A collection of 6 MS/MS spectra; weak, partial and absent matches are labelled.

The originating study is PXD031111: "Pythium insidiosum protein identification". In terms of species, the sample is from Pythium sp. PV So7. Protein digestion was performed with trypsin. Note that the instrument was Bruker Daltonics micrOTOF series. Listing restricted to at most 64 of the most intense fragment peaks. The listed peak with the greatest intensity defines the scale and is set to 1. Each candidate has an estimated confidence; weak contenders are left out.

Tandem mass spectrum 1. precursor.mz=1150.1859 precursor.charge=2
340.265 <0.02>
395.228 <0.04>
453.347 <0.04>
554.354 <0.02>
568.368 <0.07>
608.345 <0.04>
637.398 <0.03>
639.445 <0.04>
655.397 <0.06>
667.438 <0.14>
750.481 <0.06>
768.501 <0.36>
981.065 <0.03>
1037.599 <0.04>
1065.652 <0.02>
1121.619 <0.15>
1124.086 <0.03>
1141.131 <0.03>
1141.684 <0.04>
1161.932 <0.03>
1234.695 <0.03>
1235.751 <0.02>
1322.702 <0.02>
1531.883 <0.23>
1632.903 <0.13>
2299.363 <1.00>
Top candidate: ILLLDVTPLSLGIETLGGVFTK
Est. probability: 0.90
Mods: none | Backbone bonds with an ion: 10 of 21 | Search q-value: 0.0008 | Precursor neutral mass: 2298.357 Da
Matched peaks: 395.228 -> y3; 608.345 -> y6; 1121.619 -> y11; 1234.695 -> y12; 1531.883 -> y15; 1632.903 -> y16; 340.265 -> b3; 453.347 -> b4; 568.368 -> b5; 667.438 -> b6; 768.501 -> b7; 1065.652 -> b10; 1235.751 -> b12; 750.481 -> b7-H2O; 639.445 -> a6; 1141.684 -> prec-NH3 2+

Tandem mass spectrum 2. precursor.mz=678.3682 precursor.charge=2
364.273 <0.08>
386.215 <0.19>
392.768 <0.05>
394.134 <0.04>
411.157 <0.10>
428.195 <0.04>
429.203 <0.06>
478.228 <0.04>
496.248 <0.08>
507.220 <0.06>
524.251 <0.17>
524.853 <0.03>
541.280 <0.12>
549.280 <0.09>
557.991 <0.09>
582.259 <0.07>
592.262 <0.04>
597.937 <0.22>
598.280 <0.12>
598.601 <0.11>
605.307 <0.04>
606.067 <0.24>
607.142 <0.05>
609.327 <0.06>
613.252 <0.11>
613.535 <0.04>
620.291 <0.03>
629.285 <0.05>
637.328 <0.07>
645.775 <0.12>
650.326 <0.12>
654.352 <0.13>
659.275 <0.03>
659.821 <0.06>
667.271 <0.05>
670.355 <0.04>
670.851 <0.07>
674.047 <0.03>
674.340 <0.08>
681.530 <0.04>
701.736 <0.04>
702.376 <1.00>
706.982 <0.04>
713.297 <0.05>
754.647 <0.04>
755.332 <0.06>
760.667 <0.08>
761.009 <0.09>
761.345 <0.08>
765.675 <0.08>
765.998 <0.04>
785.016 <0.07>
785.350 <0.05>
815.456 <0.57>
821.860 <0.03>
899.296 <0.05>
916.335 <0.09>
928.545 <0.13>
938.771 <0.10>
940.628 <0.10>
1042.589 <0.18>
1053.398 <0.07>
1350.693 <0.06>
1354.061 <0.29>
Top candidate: GAGQNIIPASTGAAK
Est. probability: 0.85
Mods: none | Backbone bonds with an ion: 4 of 14 | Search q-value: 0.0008 | Precursor neutral mass: 1354.722 Da
Matched peaks: 702.376 -> y8; 815.456 -> y9; 928.545 -> y10; 1042.589 -> y11; 428.195 -> b5; 541.280 -> b6; 654.352 -> b7; 411.157 -> b5-NH3; 524.251 -> b6-NH3; 637.328 -> b7-NH3

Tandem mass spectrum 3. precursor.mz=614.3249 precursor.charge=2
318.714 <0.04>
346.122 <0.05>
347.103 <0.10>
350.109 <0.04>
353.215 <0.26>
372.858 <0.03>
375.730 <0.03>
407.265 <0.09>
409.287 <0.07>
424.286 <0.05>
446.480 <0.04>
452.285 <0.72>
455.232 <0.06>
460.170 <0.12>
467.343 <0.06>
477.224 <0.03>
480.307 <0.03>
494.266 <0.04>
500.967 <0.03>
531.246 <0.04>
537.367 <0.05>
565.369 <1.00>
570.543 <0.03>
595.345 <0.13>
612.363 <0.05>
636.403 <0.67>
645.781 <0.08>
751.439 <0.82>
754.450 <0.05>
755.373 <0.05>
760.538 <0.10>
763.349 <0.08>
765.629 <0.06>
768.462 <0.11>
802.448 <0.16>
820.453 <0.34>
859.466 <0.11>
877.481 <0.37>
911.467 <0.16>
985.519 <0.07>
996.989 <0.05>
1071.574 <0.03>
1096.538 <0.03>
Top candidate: [+57.0215]-VPVVIADC[+57.0215]GQL
Est. probability: 0.75
Precursor neutral mass: 1226.635 Da
Matched peaks: 353.215 -> b3; 452.285 -> b4; 565.369 -> b5; 636.403 -> b6; 751.439 -> b7; 911.467 -> b8; 1096.538 -> b10; 347.103 -> internal-ADC[+57.0215]; 595.345 -> internal-PVVIAD

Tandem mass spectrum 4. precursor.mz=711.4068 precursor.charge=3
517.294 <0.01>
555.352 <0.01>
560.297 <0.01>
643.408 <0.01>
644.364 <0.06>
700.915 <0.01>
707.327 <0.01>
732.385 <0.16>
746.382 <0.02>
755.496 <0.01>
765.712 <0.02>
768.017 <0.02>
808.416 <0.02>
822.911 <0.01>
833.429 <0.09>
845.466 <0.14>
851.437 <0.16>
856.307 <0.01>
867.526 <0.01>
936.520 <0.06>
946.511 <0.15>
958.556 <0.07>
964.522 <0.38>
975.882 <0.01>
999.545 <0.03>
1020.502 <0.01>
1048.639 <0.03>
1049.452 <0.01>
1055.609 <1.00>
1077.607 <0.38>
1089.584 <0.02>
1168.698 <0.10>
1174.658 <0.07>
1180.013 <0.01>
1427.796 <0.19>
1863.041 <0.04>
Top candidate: [+57.0215]-VIGGHAGTTILPLLSQLEGAK
Est. probability: 0.30
Could also be: VIGGH[+57.0215]AGTTILPLLSQLEGAK (prob. 0.05)
The fragments leave the site open.
Precursor neutral mass: 2131.199 Da
Matched peaks under the best match: 517.294 -> y5; 732.385 -> y7; 845.466 -> y8; 958.556 -> y9; 1055.609 -> y10; 1168.698 -> y11; 1863.041 -> y19; 851.437 -> b9; 964.522 -> b10; 1077.607 -> b11; 1174.658 -> b12; 700.915 -> b14 2+; 833.429 -> b9-H2O; 946.511 -> b10-H2O; 936.520 -> a10

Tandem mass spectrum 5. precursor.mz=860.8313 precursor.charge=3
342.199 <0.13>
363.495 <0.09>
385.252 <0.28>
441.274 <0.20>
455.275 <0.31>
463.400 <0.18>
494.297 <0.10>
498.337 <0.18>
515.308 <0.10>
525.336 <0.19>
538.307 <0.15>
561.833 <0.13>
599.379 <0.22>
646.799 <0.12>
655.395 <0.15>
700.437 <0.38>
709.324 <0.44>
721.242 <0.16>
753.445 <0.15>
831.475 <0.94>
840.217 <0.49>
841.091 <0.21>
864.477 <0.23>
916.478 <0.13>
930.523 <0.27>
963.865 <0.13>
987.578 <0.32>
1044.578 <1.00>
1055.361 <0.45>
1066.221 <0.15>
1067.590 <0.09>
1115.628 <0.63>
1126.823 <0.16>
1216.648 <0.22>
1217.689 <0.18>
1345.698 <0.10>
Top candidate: LLLDVTPLSLGLETAGGVMTTLIPR
Est. probability: 0.90
Mods: none | Backbone bonds with an ion: 13 of 24 | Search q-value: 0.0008 | Precursor neutral mass: 2579.472 Da
Matched peaks: 385.252 -> y3; 498.337 -> y4; 599.379 -> y5; 700.437 -> y6; 831.475 -> y7; 930.523 -> y8; 987.578 -> y9; 1044.578 -> y10; 1115.628 -> y11; 1216.648 -> y12; 1345.698 -> y13; 455.275 -> b4; 655.395 -> b6; 342.199 -> y6-NH3 2+

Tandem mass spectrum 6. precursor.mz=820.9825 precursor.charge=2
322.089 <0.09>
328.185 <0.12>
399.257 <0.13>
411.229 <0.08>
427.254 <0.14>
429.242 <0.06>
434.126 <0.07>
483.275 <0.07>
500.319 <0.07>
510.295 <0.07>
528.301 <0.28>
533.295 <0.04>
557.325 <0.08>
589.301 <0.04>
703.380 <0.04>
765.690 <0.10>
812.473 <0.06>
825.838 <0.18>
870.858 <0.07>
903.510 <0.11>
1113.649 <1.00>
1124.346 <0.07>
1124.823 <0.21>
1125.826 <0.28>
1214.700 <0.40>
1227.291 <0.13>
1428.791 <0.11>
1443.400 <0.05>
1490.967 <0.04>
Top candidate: LVDVTPLSLGIETVGK
Est. probability: 0.90
Mods: none | Backbone bonds with an ion: 6 of 15 | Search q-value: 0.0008 | Precursor neutral mass: 1639.950 Da
Matched peaks: 533.295 -> y5; 903.510 -> y9; 1113.649 -> y11; 557.325 -> y11 2+; 1214.700 -> y12; 1428.791 -> y14; 328.185 -> b3; 427.254 -> b4; 528.301 -> b5; 510.295 -> b5-H2O; 399.257 -> a4